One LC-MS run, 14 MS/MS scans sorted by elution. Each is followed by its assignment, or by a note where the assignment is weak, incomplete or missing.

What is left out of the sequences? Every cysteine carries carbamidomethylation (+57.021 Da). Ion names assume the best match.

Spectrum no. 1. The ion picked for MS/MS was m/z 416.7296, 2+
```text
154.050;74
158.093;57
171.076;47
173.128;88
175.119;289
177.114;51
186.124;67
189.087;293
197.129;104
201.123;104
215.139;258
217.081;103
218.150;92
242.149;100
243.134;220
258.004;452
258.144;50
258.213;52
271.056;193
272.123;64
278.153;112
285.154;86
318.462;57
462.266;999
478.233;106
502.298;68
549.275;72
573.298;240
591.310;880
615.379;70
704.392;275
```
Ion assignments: {"y_4": 462.266, "y_5": 591.310, "internal ES-28": 189.087, "y_1": 175.119, "y_6": 704.392, "internal LE-28": 215.139, "y_5-18": 573.298, "internal LE": 243.134, "internal SL": 201.123, "internal ES": 217.081, "b_3": 242.149, "internal SL-28": 173.128, "y_1-17": 158.093}
Call: GALESSLR
Probability correct: 85%
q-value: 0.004
Protein: Probable AMP-binding enzyme (PA1617, Q9I3A5)

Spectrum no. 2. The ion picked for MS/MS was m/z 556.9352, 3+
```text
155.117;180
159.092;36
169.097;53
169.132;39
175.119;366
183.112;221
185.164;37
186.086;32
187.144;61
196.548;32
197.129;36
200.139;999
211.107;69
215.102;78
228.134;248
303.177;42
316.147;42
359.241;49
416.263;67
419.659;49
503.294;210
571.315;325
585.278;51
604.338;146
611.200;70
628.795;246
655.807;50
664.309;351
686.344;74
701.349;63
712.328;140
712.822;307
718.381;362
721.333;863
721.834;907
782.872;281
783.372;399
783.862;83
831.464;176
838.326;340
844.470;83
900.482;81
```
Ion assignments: none
Call: no reliable match

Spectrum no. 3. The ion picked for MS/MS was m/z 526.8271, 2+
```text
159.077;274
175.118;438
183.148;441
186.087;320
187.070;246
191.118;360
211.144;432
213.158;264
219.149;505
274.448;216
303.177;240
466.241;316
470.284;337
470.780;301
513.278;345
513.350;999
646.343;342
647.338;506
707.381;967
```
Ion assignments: none
Call: unidentified

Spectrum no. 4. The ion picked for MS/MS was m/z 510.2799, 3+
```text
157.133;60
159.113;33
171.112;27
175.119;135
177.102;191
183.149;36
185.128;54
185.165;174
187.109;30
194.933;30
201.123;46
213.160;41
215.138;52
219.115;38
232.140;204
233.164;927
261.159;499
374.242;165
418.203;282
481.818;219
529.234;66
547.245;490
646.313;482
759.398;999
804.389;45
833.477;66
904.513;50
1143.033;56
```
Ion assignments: {"y_7": 759.398, "y_4": 418.203, "y_2": 232.140, "y_1": 175.119, "a_2": 157.133, "b_2": 185.128}
Call: IAAKDLTGEIVGEGR
Probability correct: 30%

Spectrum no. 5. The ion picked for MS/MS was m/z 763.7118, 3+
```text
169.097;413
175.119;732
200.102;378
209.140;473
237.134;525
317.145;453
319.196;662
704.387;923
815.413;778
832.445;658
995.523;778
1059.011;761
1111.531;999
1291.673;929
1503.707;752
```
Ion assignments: none
Call: unknown

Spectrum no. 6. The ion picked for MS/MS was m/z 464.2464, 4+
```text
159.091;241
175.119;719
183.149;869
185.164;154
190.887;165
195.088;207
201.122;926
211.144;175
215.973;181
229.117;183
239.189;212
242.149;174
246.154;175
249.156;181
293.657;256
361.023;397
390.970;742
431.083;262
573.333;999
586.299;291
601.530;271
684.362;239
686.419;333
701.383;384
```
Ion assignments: none
Call: unknown

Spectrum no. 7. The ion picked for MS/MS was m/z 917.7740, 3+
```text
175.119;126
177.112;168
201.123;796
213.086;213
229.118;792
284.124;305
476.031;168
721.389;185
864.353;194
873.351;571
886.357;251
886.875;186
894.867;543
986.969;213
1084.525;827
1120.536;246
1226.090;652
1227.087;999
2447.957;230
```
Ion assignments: none
Call: no reliable match

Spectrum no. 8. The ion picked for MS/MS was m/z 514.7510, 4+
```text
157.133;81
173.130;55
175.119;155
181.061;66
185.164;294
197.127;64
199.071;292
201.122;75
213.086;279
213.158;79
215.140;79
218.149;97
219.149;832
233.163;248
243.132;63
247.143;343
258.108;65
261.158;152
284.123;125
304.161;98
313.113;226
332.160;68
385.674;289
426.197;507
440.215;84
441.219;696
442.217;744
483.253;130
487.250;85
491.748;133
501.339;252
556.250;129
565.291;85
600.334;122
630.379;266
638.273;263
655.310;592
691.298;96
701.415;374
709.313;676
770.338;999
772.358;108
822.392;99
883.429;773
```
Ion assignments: none
Call: unidentified

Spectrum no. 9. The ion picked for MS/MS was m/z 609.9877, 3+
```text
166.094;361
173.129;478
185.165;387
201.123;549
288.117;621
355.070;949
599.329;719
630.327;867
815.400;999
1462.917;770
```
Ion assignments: {"y_7": 815.400, "y_5": 630.327, "b_3": 288.117}
Call: TADLAEVITVANPAWEK
Probability correct: 60%

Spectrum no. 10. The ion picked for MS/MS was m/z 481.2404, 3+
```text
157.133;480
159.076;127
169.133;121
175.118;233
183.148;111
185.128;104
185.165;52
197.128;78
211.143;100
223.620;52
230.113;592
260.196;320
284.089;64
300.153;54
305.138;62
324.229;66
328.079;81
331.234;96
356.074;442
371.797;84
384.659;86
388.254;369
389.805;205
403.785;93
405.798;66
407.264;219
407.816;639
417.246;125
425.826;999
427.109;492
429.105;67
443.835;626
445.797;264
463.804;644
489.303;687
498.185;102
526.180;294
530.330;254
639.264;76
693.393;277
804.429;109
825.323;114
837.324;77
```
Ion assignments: none
Call: unassigned

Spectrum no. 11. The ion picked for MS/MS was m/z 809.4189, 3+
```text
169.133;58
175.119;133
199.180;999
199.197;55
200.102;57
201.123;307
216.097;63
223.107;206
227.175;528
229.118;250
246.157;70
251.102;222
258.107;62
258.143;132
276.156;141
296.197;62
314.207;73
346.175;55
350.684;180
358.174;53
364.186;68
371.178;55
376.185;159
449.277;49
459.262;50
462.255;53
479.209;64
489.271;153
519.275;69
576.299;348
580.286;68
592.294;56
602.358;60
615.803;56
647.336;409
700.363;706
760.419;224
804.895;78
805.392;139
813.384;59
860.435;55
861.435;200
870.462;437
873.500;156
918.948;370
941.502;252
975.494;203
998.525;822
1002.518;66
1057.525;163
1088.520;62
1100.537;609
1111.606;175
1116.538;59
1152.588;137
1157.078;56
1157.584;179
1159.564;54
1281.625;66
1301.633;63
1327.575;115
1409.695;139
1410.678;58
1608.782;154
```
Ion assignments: none
Call: no peptide assigned

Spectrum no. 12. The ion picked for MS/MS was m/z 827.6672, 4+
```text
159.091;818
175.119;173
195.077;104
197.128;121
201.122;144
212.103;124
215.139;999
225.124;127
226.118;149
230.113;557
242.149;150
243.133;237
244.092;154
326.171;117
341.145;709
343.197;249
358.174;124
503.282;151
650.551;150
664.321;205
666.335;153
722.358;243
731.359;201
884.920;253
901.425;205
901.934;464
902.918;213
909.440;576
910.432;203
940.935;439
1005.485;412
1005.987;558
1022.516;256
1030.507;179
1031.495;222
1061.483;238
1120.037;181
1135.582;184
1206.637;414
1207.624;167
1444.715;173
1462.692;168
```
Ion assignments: none
Call: unidentified

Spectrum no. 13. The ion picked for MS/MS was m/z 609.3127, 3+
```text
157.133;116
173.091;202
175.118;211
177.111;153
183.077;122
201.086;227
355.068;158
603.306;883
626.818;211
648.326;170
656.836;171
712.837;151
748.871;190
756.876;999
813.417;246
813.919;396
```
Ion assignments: none
Call: no reliable match

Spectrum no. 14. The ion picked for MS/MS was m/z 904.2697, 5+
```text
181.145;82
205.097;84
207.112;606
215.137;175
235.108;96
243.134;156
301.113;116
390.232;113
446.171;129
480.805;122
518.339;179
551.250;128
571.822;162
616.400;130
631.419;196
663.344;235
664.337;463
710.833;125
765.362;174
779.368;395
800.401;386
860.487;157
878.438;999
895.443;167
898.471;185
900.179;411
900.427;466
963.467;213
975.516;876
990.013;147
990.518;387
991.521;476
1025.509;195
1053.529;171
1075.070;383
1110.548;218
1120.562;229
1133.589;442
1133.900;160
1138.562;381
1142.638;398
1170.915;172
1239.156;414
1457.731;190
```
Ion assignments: none
Call: not identified

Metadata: Sample source (organism): Pseudomonas aeruginosa PAO1. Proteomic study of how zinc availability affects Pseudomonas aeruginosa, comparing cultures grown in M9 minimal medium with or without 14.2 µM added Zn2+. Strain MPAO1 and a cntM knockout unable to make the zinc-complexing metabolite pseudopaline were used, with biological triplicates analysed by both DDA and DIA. Sample details: material: cells; medium: M9 minimal medium; time: 16 h (mid-log phase). Protease for the digest: trypsin. These spectra were measured on Q Exactive.